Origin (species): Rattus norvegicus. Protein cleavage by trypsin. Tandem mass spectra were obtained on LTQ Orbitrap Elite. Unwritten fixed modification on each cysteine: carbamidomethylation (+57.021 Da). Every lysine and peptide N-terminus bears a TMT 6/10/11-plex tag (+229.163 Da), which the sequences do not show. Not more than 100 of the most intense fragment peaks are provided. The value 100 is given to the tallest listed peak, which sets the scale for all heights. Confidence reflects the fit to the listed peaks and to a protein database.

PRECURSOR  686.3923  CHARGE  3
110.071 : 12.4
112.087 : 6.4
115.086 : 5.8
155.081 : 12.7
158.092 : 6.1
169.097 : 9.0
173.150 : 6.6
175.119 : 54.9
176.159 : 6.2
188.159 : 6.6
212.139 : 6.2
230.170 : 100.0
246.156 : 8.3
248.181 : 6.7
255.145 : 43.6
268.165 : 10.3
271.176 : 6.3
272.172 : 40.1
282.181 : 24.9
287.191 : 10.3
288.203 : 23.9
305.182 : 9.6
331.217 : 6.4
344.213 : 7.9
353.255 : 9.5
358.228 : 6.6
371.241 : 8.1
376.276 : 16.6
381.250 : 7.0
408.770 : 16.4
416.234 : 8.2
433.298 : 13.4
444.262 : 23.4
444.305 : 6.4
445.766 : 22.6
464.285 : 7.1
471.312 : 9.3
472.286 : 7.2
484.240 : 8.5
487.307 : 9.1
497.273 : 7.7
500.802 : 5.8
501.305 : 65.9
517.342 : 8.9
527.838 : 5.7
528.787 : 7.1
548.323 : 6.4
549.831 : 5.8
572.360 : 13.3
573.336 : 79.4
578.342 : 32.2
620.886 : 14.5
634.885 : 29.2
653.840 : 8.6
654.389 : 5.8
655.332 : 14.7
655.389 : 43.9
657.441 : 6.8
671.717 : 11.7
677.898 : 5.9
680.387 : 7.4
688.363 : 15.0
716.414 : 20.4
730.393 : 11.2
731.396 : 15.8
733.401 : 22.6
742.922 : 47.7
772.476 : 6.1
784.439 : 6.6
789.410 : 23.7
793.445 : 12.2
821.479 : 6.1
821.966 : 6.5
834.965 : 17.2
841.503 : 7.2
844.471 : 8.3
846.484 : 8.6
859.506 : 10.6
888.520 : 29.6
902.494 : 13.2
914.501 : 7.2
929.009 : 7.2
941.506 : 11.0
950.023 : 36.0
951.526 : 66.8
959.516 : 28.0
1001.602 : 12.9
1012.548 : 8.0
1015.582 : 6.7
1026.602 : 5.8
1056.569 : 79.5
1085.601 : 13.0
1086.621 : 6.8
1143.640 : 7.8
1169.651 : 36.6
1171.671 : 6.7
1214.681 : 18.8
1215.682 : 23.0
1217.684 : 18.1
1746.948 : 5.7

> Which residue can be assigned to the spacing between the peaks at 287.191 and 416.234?
Subtraction gives 129.043, which matches the residue mass of glutamate (E) (129.043).

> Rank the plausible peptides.
GEKDIPGLTDTTVPR
How sure: very high, 99%

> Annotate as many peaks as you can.
y1+ at 175.119, y2+ at 272.172, y3+ at 371.241, y4+ at 472.286, y5+ at 573.336, y6+ at 688.363, y7+ at 789.410, y8+ at 902.494, y9+ at 959.516, y10+ at 1056.569, y10++ at 528.787, y11+ at 1169.651, y13++ at 821.479, b1+ at 287.191, b2+ at 416.234, b4+ at 888.520, b5+ at 1001.602, b5++ at 501.305, b6++ at 549.831, b7++ at 578.342, b8++ at 634.885, b10++ at 742.922, b11++ at 793.445, y1-NH3+ at 158.092, y2-NH3+ at 255.145, y9-H2O+ at 941.506, b11-H2O++ at 784.439, b12-H2O++ at 834.965, precursor-H2O+++ at 680.387, PG internal at 155.081, IPG internal at 268.165, IPGL internal at 381.250, PGLTD internal at 484.240, EK internal at 487.307, Imm-R-NH3 at 112.087, tag ion at 230.170

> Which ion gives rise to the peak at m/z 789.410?
It is y7+ at m/z 789.410: the last 7 residues (TDTTVPR), charge 1+.

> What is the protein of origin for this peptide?
Small ribosomal subunit protein eS6 (Rps6, P62755), residues 117 to 131; it is shared, with other genes numbering 1.